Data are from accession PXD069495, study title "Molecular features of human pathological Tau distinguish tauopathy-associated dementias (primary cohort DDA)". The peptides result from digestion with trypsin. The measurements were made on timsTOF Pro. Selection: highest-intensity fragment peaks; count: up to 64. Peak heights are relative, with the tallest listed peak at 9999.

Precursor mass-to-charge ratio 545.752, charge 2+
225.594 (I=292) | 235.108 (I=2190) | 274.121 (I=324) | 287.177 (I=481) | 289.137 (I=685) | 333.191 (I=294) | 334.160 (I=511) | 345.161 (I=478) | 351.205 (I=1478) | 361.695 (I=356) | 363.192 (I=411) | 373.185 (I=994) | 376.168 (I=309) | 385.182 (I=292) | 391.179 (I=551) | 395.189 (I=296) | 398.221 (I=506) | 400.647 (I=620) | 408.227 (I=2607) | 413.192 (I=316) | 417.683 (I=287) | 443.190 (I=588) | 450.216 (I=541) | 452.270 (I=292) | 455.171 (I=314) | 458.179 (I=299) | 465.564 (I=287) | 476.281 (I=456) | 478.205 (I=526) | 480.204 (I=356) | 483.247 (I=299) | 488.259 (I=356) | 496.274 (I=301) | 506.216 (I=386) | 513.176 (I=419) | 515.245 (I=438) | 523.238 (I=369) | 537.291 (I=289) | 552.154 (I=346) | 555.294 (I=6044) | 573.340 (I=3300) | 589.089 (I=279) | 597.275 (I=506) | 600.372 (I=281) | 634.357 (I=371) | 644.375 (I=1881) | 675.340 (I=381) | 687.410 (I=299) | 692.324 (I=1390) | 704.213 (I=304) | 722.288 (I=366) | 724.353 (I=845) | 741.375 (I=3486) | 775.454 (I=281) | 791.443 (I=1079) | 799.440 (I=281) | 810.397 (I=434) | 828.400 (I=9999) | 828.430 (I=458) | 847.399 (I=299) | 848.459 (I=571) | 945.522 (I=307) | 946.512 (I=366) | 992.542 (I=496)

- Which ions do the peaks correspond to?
  828.400: y7 | 555.294: y5 | 741.375: y6 | 408.227: y4 | 235.108: a2 | 351.205: y3 | 724.353: y6-17 | 391.179: internal WFG | 810.397: y7-18 | 722.288: b6-18 | 274.121: internal SW | 333.191: y3-18

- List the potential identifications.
  #1 DFSWFGFGK (confidence 99%)